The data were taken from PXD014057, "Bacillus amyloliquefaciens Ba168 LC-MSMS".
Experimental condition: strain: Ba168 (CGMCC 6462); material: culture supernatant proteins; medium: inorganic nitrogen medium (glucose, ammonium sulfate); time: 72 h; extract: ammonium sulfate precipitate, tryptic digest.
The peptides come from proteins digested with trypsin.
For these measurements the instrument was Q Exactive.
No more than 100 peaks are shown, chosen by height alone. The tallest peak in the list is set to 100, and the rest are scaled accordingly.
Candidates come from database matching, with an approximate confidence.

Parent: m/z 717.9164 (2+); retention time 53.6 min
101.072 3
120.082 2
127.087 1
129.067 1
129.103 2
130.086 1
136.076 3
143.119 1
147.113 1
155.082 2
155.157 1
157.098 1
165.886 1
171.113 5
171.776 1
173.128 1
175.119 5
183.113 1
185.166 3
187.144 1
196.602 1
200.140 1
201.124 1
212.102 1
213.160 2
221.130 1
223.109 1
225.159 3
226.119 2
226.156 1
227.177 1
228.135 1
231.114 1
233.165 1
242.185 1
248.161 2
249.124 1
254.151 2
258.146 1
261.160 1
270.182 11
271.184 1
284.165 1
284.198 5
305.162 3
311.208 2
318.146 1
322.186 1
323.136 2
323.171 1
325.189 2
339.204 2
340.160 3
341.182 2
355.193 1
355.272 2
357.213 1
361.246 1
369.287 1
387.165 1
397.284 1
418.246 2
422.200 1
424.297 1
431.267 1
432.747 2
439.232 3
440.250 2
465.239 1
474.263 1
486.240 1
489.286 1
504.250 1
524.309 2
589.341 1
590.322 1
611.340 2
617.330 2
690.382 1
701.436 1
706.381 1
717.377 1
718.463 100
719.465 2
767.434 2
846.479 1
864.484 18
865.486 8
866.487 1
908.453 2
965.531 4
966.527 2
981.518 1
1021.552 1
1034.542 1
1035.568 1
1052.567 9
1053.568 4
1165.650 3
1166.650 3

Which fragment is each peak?
147.11: y1
248.16: y2
361.25: y3
524.31: y4
611.34: y5
767.43: y7
864.48: y8
432.75: y8++
965.53: y9
1052.57: y10
1165.65: y11
171.11: b2
270.18: b3
129.10: y1-H2O
130.09: y1-NH3
846.48: y8-H2O
474.26: y9-H2O++
143.12: a2
242.19: a3
127.09: int(PG-CO)
155.08: int(PG)
157.10: int(GV)
173.13: int(IS-CO)
183.11: int(IS-H2O)
185.17: int(VI-CO)
201.12: int(IS)
213.16: int(VI)
254.15: int(PGV)
341.18: int(PGVS)
357.21: int(GVIS)
465.24: int(SYLT)
504.25: int(PGVSY)
617.33: int(PGVSYL)
136.08: immonium Y
271.18: b3 isotope
865.49: y8 isotope
866.49: y8 2nd isotope
966.53: y9 isotope
1053.57: y10 isotope
1166.65: y11 isotope

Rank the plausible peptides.
LGVISTPGVSYLTK (0.99)

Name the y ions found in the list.
y1, y2, y3, y4, y5, y7, y8, y9, y10 and y11.

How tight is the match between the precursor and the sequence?
The theoretical value, m/z 717.9138, yields a relative error of +3.7 ppm.

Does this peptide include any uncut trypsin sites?
Zero missed sites.

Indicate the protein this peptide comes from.
Phosphoglucosamine mutase (glmM, A0AAP4DKE0), residues 74 to 87.